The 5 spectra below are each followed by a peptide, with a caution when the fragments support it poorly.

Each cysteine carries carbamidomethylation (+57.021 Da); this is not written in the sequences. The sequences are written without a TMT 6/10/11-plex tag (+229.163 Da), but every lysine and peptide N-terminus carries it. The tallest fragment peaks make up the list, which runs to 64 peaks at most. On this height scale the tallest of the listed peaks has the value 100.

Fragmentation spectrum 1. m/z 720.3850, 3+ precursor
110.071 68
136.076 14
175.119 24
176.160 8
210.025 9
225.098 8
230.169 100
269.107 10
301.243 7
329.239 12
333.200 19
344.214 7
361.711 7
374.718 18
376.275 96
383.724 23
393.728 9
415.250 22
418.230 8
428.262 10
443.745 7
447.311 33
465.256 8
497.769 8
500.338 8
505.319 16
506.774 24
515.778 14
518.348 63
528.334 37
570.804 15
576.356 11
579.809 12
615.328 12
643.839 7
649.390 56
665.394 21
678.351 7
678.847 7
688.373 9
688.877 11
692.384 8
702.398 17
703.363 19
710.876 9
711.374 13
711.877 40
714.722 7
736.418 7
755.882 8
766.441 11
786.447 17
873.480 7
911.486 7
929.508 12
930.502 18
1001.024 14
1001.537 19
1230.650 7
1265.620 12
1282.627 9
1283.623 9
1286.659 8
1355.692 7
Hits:
1. NAIHTYTQAGSHMAAK, 99%
Formula: C88[13C]8H153N25[15N]2O27S
Cleavages seen: 15 of 15
Matched peaks:
mz,ion
376.275,y1
447.311,y2
518.348,y3
649.390,y4
786.447,y5
393.728,y5++
873.480,y6
930.502,y7
1001.537,y8
1230.650,y10
344.214,b1
415.250,b2
528.334,b3
665.394,b4
333.200,b4++
766.441,b5
383.724,b5++
929.508,b6
465.256,b6++
515.778,b7++
579.809,b8++
615.328,b9++
1286.659,b10
643.839,b10++
755.882,b12++
374.718,b5-H2O++
911.486,b6-H2O
506.774,b7-H2O++
570.804,b8-H2O++
1355.692,b11-H2O
678.351,b11-H2O++
678.847,b11-NH3++
500.338,a3
225.098,internal-SH
269.107,internal-HM
110.071,imm H
136.076,imm Y
230.169,whole tag

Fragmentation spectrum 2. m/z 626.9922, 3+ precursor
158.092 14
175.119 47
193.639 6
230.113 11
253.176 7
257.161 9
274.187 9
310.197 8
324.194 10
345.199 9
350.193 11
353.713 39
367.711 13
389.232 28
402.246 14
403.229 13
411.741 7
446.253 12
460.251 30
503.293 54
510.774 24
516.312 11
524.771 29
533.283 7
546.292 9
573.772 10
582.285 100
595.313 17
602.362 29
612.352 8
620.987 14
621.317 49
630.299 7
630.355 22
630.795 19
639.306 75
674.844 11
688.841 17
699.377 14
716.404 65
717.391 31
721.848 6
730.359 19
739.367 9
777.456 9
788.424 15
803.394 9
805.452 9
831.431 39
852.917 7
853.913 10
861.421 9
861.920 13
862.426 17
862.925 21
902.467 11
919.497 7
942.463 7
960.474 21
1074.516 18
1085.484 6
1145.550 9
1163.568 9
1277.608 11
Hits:
1. RFNSANEDNVTQVR, 99%
Formula: C75[13C]4H128N25[15N]O27
Cleavages seen: 12 of 13
Matched peaks:
mz,ion
175.119,y1
274.187,y2
402.246,y3
503.293,y4
602.362,y5
716.404,y6
831.431,y7
960.474,y8
1074.516,y9
1145.550,y10
193.639,b1++
324.194,b3++
367.711,b4++
805.452,b5
403.229,b5++
919.497,b6
460.251,b6++
524.771,b7++
1163.568,b8
582.285,b8++
1277.608,b9
639.306,b9++
688.841,b10++
739.367,b11++
803.394,b12++
158.092,y1-NH3
257.161,y2-NH3
699.377,y6-NH3
350.193,y6-NH3++
942.463,y8-H2O
516.312,b2-NH3
630.355,b3-NH3
717.391,b4-NH3
788.424,b5-NH3
902.467,b6-NH3
573.772,b8-NH3++
630.299,b9-H2O++
630.795,b9-NH3++
730.359,b11-H2O++
777.456,a5
620.987,parent-H2O+++
621.317,parent-NH3+++
230.113,internal-TQ

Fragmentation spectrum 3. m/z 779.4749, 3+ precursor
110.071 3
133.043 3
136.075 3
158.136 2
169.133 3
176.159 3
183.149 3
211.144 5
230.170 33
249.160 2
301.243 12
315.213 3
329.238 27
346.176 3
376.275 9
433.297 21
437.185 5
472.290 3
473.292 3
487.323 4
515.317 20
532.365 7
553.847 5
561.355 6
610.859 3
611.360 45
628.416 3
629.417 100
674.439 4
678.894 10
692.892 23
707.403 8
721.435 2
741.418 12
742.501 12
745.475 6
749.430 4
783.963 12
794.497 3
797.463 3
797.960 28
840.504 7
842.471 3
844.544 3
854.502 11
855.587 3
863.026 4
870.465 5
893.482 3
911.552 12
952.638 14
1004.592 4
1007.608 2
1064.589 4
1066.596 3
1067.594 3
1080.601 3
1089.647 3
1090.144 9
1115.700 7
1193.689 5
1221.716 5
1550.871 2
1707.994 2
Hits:
1. VWPHKDYPLIPVGK, 99%
Formula: C105[13C]12H181N22[15N]3O24
Cleavages seen: 13 of 13
Matched peaks:
mz,ion
376.275,y1
433.297,y2
532.365,y3
629.417,y4
315.213,y4++
742.501,y5
855.587,y6
952.638,y7
1115.700,y8
794.497,y10++
863.026,y11++
911.552,y12++
1004.592,y13++
329.238,b1
515.317,b2
749.430,b4
553.847,b5++
1221.716,b6
611.360,b6++
692.892,b7++
741.418,b8++
797.960,b9++
1707.994,b10
854.502,b10++
301.243,a1
487.323,a2
721.435,a4
183.149,internal-PL-CO
211.144,internal-PL
473.292,internal-KD
707.403,internal-PHKD
870.465,internal-PHKDY
110.071,imm H
136.075,imm Y
230.170,whole tag

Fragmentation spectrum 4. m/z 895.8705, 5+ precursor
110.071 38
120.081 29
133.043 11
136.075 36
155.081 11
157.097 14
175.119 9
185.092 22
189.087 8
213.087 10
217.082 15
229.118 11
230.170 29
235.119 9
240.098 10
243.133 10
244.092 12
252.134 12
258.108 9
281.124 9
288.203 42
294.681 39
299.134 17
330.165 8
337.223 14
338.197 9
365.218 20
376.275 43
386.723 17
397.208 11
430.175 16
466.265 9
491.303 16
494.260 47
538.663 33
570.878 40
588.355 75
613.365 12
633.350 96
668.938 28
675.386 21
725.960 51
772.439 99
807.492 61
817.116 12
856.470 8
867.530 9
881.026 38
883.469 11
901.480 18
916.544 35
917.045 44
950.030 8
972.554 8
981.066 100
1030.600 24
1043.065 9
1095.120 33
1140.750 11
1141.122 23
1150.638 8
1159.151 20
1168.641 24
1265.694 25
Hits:
1. LVLNKNPVNYFAEVEQMAFDPSNMPPGIEPSPDK, 99%
Formula: C194[13C]12H319N44[15N]3O59S2
Cleavages seen: 18 of 33
Matched peaks:
mz,ion
376.275,y1
491.303,y2
588.355,y3
294.681,y3++
675.386,y4
338.197,y4++
772.439,y5
386.723,y5++
901.480,y6
1168.641,y9
1265.694,y10
633.350,y10++
1140.750,b6
570.878,b6++
668.938,b8++
725.960,b9++
807.492,b10++
881.026,b11++
916.544,b12++
981.066,b13++
1030.600,b14++
1095.120,b15++
1159.151,b16++
883.469,y6-H2O
1150.638,y9-H2O
972.554,b13-NH3++
155.081,internal-PG
157.097,internal-PS-CO
185.092,internal-PS
213.087,internal-DP
229.118,internal-EV
240.098,internal-EQ-H2O
243.133,internal-IE
252.134,internal-PPG
258.108,internal-EQ
281.124,internal-PSN-H2O
299.134,internal-PSN
365.218,internal-PPGI
397.208,internal-PGIE
430.175,internal-PSNM
494.260,internal-PPGIE
120.081,imm F
136.075,imm Y
230.170,whole tag
917.045,b12++ 13C

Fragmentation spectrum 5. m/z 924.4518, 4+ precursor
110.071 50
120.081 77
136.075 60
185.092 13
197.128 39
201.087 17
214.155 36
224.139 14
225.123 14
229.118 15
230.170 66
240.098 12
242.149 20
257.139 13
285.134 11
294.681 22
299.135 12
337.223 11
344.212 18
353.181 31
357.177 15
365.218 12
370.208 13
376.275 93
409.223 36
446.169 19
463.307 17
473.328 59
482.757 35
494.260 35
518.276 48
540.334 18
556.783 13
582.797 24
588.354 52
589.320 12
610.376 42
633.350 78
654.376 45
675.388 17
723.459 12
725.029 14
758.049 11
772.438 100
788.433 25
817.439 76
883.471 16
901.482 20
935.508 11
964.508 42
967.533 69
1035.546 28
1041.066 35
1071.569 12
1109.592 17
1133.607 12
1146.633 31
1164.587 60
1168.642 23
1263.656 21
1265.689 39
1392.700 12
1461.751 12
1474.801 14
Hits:
1. NPVNYFAEVEQM(ox)AFDPSNMPPGIEPSPDK, 55%
2. NPVNYFAEVEQMAFDPSNM(ox)PPGIEPSPDK, 45%
Matched peaks for the first candidate:
mz,ion
376.275,y1
588.354,y3
294.681,y3++
675.388,y4
772.438,y5
901.482,y6
1168.642,y9
1265.689,y10
633.350,y10++
344.212,b1
540.334,b3
654.376,b4
817.439,b5
964.508,b6
1035.546,b7
1164.587,b8
1263.656,b9
1392.700,b10
883.471,y6-H2O
185.092,internal-PS
197.128,internal-PV
201.087,internal-AE
229.118,internal-EV
299.135,internal-PSN
357.177,internal-VEQ
365.218,internal-PPGI
494.260,internal-PPGIE
120.081,imm F
136.075,imm Y
230.170,whole tag

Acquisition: The sample originates from Mus musculus. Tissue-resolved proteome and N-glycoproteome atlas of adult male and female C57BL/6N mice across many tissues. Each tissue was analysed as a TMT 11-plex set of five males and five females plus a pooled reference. Proteolysis: trypsin. The peptide ions were fragmented by HCD; the mass spectrometer was Orbitrap Exploris 240.